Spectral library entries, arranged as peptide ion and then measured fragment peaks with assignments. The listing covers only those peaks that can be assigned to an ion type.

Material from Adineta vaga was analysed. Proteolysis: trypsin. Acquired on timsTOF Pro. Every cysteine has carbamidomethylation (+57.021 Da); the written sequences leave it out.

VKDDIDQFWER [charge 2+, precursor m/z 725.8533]
mz 211.14 abund 3 <b2-NH3>
mz 228.17 abund 7 <b2>
mz 304.16 abund 8 <y2>
mz 343.20 abund 18 <b3>
mz 440.22 abund 3 <b4-H2O>
mz 458.23 abund 33 <b4>
mz 459.17 abund 4 <int(DDID)>
mz 472.24 abund 12 <int(KDDI)>
mz 473.22 abund 3 <y3-NH3>
mz 490.24 abund 22 <y3>
mz 543.31 abund 14 <a5>
mz 571.31 abund 14 <b5>
mz 637.31 abund 31 <y4>
mz 667.31 abund 11 <y10-H2O 2+>
mz 667.81 abund 15 <y10-NH3 2+>
mz 676.32 abund 100 <y10 2+>
mz 676.82 abund 100 <y10 2+ iso1>
mz 686.34 abund 24 <b6>
mz 716.85 abund 19 <precursor-H2O 2+>
mz 747.36 abund 3 <y5-H2O>
mz 748.34 abund 8 <y5-NH3>
mz 765.37 abund 60 <y5>
mz 796.38 abund 5 <b7-H2O>
mz 797.37 abund 5 <b7-NH3>
mz 814.40 abund 9 <b7>
mz 862.40 abund 4 <y6-H2O>
mz 880.39 abund 89 <y6>
mz 961.47 abund 5 <b8>
mz 993.48 abund 30 <y7>
mz 1108.51 abund 40 <y8>
mz 1205.52 abund 3 <y9-H2O>
mz 1206.51 abund 3 <y9-NH3>
mz 1223.53 abund 98 <y9>
mz 1351.62 abund 6 <y10>
Estimated probability: 0.99